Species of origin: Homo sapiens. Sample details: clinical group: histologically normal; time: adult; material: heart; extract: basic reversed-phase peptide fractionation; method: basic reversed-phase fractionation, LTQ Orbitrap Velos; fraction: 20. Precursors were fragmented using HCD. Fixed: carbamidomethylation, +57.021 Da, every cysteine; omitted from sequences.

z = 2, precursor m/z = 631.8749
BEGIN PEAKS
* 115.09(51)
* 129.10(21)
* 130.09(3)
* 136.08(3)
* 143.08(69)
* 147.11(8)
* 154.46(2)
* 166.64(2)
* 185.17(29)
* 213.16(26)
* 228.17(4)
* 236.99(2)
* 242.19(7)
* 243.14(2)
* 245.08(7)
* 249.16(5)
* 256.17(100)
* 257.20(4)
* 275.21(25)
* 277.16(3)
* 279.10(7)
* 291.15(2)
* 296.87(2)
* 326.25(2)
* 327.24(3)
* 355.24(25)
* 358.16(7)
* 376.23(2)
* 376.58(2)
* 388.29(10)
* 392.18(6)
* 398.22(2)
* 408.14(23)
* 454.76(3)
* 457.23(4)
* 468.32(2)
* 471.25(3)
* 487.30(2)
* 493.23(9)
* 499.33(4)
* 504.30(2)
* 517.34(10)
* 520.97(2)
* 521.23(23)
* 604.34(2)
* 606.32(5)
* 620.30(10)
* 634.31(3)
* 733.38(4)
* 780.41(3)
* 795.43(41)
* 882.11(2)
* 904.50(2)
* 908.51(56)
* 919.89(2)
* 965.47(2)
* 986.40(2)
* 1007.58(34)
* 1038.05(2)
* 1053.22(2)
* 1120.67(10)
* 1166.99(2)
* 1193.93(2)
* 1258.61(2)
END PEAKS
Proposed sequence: [+43.0058]-VLVLYDEIKK
Confidence: 50%
Competing matches: [+43.0058]-VLVLYDELKK (prob. 50%)
Matched peaks, assuming the first:
m/z 115.09: a1
m/z 129.10: y1-H2O
m/z 130.09: y1-NH3
m/z 136.08: imm Y
m/z 143.08: b1
m/z 147.11: y1
m/z 185.17: internal-LV-CO
m/z 213.16: internal-LV
m/z 228.17: a2
m/z 242.19: internal-IK
m/z 243.14: internal-EI
m/z 245.08: internal-DE
m/z 249.16: internal-LY-CO
m/z 256.17: b2
m/z 257.20: y2-H2O
m/z 275.21: y2
m/z 277.16: internal-LY
m/z 279.10: internal-YD
m/z 326.25: internal-LVL
m/z 327.24: a3
m/z 355.24: b3
m/z 358.16: internal-DEI
m/z 376.23: internal-VLY
m/z 388.29: y3
m/z 392.18: internal-LYD
m/z 398.22: y6++
m/z 408.14: internal-YDE
m/z 454.76: y7++
m/z 468.32: b4
m/z 499.33: y4-H2O
m/z 504.30: y8++
m/z 517.34: y4
m/z 521.23: internal-LYDE
m/z 795.43: y6
m/z 908.51: y7
m/z 1007.58: y8
m/z 1120.67: y9